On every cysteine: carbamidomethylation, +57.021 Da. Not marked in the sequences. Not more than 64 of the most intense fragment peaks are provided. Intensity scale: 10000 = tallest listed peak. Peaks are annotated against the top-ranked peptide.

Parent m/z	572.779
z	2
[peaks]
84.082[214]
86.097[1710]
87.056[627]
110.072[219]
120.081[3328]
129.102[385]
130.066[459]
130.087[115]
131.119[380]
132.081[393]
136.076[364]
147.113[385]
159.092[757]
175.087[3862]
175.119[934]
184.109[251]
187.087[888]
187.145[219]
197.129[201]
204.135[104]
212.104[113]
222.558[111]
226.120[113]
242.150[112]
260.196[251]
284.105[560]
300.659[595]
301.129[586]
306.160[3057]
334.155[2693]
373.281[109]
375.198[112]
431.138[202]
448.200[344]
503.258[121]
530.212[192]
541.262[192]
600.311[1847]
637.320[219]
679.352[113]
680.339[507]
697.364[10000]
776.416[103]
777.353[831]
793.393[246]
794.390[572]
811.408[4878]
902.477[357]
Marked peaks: immonium N (87.056) | immonium F (120.081) | immonium W (159.092) | y1 (175.119) | internal NP-CO (184.109) | internal NP (212.104) | internal PQ (226.120) | y5^2 (300.659) | internal WN (301.129) | a2 (306.160) | b2 (334.155) | y3 (375.198) | b3 (448.200) | y4 (503.258) | y5 (600.311) | y6-H2O (679.352) | y6-NH3 (680.339) | y6 (697.364) | y7-H2O (793.393) | y7 (811.408)
What it could be:
- FWNPPQAER, 99%
Calculated mass: 1143.5461 Da
Matched intensity: 69%
Backbone bonds with an ion: 6 of 8
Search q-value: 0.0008
Measured neutral mass: 1143.543 Da

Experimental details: Organism: Sordaria macrospora. Recorded for this sample: material: mycelium; medium: Sordaria Westergaard's medium with 50 nM biotin and 40 mg/L arginine; time: 4 days growth; treatment: biotin boost 10 µM, 30 min; extract: biotin affinity purification (Strep-Tactin). The proteins underwent trypsin digestion. The instrument used was Q Exactive HF. Where isotope peaks gave a fragment's charge, it was converted to its singly charged m/z.